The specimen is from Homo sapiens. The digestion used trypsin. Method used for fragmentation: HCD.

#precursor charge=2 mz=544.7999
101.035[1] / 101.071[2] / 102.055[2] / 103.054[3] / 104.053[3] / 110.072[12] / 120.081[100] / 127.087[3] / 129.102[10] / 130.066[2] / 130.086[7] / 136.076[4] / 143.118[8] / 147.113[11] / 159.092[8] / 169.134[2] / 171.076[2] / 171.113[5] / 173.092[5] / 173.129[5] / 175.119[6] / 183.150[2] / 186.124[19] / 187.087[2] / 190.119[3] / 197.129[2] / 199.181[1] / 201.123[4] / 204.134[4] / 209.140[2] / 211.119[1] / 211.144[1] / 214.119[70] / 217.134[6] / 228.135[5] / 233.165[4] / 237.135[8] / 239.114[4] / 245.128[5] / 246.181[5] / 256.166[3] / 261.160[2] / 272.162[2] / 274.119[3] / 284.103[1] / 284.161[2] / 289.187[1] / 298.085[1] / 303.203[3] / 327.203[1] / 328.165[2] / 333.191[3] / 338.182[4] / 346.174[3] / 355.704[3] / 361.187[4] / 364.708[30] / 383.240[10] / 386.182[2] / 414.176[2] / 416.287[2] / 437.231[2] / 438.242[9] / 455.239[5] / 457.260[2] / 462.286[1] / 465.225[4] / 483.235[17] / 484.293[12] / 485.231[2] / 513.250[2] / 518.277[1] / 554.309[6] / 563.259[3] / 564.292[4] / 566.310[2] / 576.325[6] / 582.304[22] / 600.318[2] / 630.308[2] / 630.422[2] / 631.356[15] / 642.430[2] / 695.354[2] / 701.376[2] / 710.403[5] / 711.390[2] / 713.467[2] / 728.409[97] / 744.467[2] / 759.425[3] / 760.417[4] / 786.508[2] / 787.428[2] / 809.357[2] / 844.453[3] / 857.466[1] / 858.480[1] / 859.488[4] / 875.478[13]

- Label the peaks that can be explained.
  {"147.113": "y1 +K", "246.181": "y2 +V", "383.240": "y3 +H", "484.293": "y4 +T", "631.356": "y5 +F", "728.409": "y6 +P", "364.708": "y6++", "875.478": "y7 +F", "438.242": "y7++", "101.035": "b1 +(+43.01)-G", "214.119": "b2 +L", "361.187": "b3 +F", "129.102": "y1-H2O", "130.086": "y1-NH3", "710.403": "y6-H2O", "711.390": "y6-NH3", "355.704": "y6-H2O++", "857.466": "y7-H2O", "186.124": "a2", "333.191": "a3", "209.140": "internal HV-CO", "211.119": "internal TH-CO", "217.134": "internal FP-CO", "233.165": "internal LF-CO", "237.135": "internal HV", "239.114": "internal TH", "245.128": "internal FP", "261.160": "internal LF", "328.165": "internal PFT-H2O", "338.182": "internal THV", "346.174": "internal PFT", "386.182": "internal FTH", "483.235": "internal PFTH", "582.304": "internal PFTHV", "110.072": "Imm-H", "120.081": "Imm-F"}

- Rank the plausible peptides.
  (+43.01)-GLFPFTHVK
How sure: high
Runners-up: n/a